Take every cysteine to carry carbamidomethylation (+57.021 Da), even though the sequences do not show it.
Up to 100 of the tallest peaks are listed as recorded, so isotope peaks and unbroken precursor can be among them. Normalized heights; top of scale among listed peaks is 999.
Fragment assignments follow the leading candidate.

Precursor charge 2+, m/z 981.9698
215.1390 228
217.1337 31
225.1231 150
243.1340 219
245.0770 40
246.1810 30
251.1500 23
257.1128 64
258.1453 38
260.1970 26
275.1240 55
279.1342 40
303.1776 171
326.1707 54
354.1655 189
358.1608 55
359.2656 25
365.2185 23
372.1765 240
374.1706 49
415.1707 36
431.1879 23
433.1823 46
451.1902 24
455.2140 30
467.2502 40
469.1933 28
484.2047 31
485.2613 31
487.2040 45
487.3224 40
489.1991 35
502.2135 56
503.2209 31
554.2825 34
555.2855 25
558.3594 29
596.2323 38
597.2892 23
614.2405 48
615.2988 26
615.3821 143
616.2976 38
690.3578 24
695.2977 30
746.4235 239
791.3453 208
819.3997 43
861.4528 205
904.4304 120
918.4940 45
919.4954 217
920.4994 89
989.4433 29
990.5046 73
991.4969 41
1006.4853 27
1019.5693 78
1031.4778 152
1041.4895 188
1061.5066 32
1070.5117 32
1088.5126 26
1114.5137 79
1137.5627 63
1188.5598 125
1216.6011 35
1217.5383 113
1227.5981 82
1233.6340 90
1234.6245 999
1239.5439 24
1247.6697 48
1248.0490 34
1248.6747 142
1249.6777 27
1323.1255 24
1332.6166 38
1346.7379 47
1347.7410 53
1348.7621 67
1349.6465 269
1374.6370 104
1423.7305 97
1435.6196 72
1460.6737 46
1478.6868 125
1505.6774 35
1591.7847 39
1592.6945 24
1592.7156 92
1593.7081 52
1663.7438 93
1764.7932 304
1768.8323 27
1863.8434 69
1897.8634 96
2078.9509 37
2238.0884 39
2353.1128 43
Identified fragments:
246.1810 y2
359.2656 y3
487.3224 y4
558.3594 y5
615.3821 y6
746.4235 y7
861.4528 y8
990.5046 y9
1137.5627 y10
1234.6245 y11
1349.6465 y12
1478.6868 y13
1591.7847 y14
243.1340 b2
372.1765 b3
485.2613 b4
1217.5383 b10
1216.6011 y11-H2O
1332.6166 y12-NH3
1460.6737 y13-H2O
225.1231 b2-H2O
354.1655 b3-H2O
467.2502 b4-H2O
215.1390 a2
245.0770 ED internal
358.1608 LED internal
374.1706 PFE internal
455.2140 LEDP internal
487.2040 ELED internal
489.1991 EDPF internal
Best hit: EIELEDPFEN[Deamidated]MGAQLVK
Certainty: high
Competing matches: none in contention
Modified residues: deamidation on N10
Formula: C86H135N19O31S
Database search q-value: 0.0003
Protein match: Chaperonin GroEL (groL, A0A0B7GQ81)
Residues: 58-74

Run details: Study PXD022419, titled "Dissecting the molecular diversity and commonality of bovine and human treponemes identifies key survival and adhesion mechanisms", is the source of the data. Sample details: organism: Treponema phagedenis; material: cell pellet. Digested with trypsin. MS/MS acquired on Q Exactive.